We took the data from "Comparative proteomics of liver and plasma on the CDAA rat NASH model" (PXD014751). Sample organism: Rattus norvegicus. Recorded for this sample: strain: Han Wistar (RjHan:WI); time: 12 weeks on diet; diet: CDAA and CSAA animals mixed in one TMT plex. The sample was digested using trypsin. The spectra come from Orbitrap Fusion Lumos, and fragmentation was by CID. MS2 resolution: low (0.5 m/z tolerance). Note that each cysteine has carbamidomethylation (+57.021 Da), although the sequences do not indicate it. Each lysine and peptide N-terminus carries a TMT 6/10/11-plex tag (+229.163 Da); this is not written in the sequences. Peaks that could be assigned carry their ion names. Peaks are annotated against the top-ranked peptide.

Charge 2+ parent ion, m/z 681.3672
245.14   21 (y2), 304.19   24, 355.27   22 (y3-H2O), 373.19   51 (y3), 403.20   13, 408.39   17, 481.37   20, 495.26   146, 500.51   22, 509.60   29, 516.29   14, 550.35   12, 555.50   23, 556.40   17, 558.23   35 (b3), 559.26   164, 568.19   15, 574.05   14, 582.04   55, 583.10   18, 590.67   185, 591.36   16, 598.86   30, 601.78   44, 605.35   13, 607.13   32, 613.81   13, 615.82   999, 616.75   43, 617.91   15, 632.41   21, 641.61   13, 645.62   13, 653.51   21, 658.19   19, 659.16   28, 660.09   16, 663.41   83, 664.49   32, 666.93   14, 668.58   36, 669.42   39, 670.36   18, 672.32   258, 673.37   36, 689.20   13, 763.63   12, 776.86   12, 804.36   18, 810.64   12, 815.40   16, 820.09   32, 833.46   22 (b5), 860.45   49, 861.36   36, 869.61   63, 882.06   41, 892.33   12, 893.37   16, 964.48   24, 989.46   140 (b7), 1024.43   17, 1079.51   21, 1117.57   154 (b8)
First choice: NTLDCGVQIL, very high
Mods: only the fixed ones; Mass error: -1.8 ppm; Matched intensity: 13%; Backbone bonds with an ion: 4 of 9; Neutral mass: 1360.720 Da